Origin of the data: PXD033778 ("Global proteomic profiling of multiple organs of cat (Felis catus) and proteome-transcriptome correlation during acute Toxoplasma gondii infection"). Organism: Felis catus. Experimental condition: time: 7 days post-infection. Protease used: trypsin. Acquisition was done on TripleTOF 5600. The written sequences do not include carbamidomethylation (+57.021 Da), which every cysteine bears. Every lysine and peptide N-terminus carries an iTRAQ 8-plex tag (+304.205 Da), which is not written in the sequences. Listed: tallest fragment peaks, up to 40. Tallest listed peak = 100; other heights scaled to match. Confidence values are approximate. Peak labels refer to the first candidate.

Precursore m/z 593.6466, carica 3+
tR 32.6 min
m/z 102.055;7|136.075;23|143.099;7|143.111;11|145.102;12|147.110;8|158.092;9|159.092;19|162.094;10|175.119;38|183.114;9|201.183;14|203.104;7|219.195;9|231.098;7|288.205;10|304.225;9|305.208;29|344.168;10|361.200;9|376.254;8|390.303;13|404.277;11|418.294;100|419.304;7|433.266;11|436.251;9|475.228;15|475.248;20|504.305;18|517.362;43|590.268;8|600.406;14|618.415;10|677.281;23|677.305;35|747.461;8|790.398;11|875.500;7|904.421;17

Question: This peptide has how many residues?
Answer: A total of 12 residues.

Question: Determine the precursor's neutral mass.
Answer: Evaluating 3 × (m/z − 1.00728) gives 1777.918 Da.

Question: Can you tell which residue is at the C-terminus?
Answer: R = arginine.

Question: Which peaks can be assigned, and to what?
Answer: 102.06 (imm. E) | 158.09 (y1-NH3) | 159.09 (imm. W) | 175.12 (y1) | 203.10 (internal-TE-CO) | 231.10 (internal-TE) | 344.17 (y2-NH3) | 361.20 (y2) | 390.30 (a1) | 418.29 (b1) | 475.25 (y3) | 517.36 (b2) | 590.27 (y4) | 600.41 (b3-H2O) | 618.42 (b3) | 677.31 (y5) | 747.46 (b4) | 790.40 (y6) | 875.50 (b5) | 904.42 (y7)

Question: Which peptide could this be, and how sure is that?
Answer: LVTEQNLSDNWR, confident, 99%

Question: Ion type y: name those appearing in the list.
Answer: y1, y2, y3, y4, y5, y6 and y7.

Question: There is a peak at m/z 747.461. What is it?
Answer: Peak m/z 747.461 -> b4: the first 4 residues (LVTE), charge 1+.

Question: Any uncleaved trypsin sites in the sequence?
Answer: No, none.